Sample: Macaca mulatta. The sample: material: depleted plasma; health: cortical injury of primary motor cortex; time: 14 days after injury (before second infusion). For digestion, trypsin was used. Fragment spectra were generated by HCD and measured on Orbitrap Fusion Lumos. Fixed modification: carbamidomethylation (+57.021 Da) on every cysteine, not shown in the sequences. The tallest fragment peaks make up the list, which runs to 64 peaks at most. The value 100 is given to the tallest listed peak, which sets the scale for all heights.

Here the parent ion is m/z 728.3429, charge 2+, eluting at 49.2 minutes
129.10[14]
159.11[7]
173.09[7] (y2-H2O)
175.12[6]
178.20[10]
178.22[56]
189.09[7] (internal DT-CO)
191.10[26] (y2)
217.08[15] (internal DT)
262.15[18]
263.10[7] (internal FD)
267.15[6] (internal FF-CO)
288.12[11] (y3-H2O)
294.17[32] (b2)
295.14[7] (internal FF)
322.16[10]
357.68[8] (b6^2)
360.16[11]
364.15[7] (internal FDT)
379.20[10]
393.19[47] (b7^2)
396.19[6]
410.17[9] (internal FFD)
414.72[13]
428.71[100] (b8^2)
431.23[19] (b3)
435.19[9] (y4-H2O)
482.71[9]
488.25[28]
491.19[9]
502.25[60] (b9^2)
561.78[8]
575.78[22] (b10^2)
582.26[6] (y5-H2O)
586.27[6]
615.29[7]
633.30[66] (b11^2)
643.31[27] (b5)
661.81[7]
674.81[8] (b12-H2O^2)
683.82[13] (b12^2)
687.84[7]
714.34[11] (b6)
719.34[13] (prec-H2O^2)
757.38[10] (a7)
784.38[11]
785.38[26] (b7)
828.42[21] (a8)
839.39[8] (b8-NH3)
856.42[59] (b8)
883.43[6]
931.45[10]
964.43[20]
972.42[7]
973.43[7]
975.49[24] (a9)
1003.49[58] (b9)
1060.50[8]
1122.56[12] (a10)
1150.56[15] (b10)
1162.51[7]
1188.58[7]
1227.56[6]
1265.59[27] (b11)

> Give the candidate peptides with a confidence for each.
HRHPDAAAFFDTA
Confidence: secure

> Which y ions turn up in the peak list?
y2.

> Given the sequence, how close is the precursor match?
That is an error of +1.5 ppm, since the calculated m/z is 728.3418.